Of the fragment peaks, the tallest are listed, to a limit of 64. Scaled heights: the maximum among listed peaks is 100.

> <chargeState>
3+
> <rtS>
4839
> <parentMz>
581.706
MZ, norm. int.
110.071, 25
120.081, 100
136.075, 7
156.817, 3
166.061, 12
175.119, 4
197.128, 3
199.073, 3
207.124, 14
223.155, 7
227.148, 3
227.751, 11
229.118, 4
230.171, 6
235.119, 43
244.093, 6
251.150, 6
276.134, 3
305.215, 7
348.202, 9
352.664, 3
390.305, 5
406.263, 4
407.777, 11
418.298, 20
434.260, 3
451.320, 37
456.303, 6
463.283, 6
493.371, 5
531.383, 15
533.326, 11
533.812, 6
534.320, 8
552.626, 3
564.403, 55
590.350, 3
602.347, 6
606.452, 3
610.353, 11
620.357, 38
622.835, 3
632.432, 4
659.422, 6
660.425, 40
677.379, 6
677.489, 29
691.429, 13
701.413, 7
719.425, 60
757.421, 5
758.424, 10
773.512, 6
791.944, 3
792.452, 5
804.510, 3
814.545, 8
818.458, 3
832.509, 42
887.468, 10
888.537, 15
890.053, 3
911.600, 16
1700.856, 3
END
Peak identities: 451.320 = y1 | 564.403 = y2 | 677.489 = y3 | 814.545 = y4 | 407.777 = y4^2+ | 911.600 = y5 | 456.303 = y5^2+ | 418.298 = b1 | 533.326 = b2 | 620.357 = b3 | 719.425 = b4 | 832.509 = b5 | 533.812 = b7^2+ | 590.350 = b8^2+ | 602.347 = b3-H2O | 701.413 = b4-H2O | 390.305 = a1 | 691.429 = a4 | 804.510 = a5 | 207.124 = internal PH-CO | 223.155 = internal HI-CO | 235.119 = internal PH | 251.150 = internal HI | 348.202 = internal IPH | 110.071 = imm. H | 305.215 = whole tag
Ranking:
- (tmtpro)-IDSVIPHILK(tmtpro) | very strong
PTMs: a TMTpro tag on the N-terminus and a TMTpro tag on K10 | Chemical formula: C69[13C]14H141N15[15N]4O20 | Theoretical neutral mass: 1742.0951 Da | Bonds covered: 9 of 9 | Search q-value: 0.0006 | From protein: Nuclear receptor subfamily 2 group C member 1 (NR2C1, P13056) | Protein positions: 579-588 | Protein's organism: Homo sapiens | Measured neutral mass: 1742.096 Da

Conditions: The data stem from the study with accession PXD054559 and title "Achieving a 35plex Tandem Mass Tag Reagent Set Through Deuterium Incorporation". Organism: Homo sapiens. Cell lysis in 8 M urea/EPPS, reduction (TCEP), alkylation (iodoacetamide), chloroform-methanol precipitation, Lys-C/trypsin digestion, TMTpro/TMTproD labelling with bridge channel, pooling, Sep-Pak desalting; Orbitrap Exploris 480 / Eclipse LC-MS/MS. Recorded for this sample: material: cells. The protease used was trypsin. Note that fragmentation was by HCD.